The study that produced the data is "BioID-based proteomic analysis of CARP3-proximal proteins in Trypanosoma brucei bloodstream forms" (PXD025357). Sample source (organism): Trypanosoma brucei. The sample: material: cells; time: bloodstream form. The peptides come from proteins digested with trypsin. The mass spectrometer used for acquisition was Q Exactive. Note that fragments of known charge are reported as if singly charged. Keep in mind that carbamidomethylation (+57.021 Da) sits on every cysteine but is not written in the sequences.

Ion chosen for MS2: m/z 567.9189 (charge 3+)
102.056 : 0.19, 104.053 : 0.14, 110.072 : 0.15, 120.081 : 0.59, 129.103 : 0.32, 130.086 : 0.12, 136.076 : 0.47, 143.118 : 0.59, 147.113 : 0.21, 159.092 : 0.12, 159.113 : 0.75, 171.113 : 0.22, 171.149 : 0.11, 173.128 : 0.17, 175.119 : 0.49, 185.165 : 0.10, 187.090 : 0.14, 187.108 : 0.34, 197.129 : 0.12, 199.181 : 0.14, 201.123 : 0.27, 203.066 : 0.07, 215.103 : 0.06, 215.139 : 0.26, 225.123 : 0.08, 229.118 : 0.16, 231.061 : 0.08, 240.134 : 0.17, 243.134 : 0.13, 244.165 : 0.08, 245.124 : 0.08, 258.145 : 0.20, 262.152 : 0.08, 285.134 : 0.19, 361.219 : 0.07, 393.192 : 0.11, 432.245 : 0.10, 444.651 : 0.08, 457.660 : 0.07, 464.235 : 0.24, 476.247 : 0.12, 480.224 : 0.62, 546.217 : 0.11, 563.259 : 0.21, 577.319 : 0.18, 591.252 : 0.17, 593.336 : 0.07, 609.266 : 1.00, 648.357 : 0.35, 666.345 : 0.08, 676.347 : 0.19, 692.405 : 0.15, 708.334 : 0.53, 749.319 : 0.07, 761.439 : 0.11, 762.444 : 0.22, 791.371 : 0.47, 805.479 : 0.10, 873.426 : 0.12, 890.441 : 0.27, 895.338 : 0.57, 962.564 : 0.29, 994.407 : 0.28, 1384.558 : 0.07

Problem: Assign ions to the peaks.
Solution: 175.119 (y1 +R) | 262.152 (y2 +S) | 393.192 (y3 +M) | 480.224 (y4 +S) | 609.266 (y5 +E) | 708.334 (y6 +V) | 285.134 (b2 +FH) | 546.217 (b4 +TC) | 895.338 (b7 +FSD) | 994.407 (b8 +V) | 245.124 (y2-NH3) | 591.252 (y5-H2O) | 102.056 (immonium E) | 104.053 (immonium M) | 110.072 (immonium H) | 120.081 (immonium F)

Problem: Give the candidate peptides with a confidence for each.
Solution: FHTCFSDVVESMSR
Conf.: 0.99
Other contenders: n/a

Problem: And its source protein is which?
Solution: IFT80/172/WDR35 TPR domain-containing protein (Tb10.70.6920, Q38CC3), residues 1513 to 1526; it is shared, with other genes numbering 1.

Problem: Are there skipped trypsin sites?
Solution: No missed sites.